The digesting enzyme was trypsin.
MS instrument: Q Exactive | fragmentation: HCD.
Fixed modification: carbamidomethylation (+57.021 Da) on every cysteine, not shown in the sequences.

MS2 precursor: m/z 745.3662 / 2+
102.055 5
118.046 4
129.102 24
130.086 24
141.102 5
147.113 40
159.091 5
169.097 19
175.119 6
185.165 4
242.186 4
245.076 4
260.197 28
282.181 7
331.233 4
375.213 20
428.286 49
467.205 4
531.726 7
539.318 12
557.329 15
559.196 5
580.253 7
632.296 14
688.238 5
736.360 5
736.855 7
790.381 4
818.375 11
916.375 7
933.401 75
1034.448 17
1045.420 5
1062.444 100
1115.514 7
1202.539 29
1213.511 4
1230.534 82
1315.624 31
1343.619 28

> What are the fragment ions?
147.113 y1; 260.197 y2; 331.233 y3; 428.286 y4; 557.329 y5; 1115.514 y9; 375.213 b3; 632.296 b5; 818.375 b6; 933.401 b7; 467.205 b7²⁺; 1062.444 b8; 531.726 b8²⁺; 580.253 b9²⁺; 1230.534 b10; 1343.619 b11; 129.102 y1-H2O; 130.086 y1-NH3; 242.186 y2-H2O; 539.318 y5-H2O; 1315.624 y11-H2O; 916.375 b7-NH3; 1045.420 b8-NH3; 1213.511 b10-NH3; 790.381 a6; 1034.448 a8; 1202.539 a10; 736.360 p-H2O²⁺; 736.855 p-NH3²⁺; 141.102 int. PA-CO; 169.097 int. PA; 245.076 int. DE; 282.181 int. PAI; 559.196 int. PCWD; 688.238 int. PCWDE; 102.055 immonium E; 159.091 immonium W

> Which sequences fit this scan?
RAFPCWDEPAIK, probability 99%

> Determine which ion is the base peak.
m/z 1062.444 = b8; the first 8 residues (RAFPCWDE), charge 1+.

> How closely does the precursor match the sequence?
By calculation the m/z is 745.3665, which means an error of -0.4 ppm.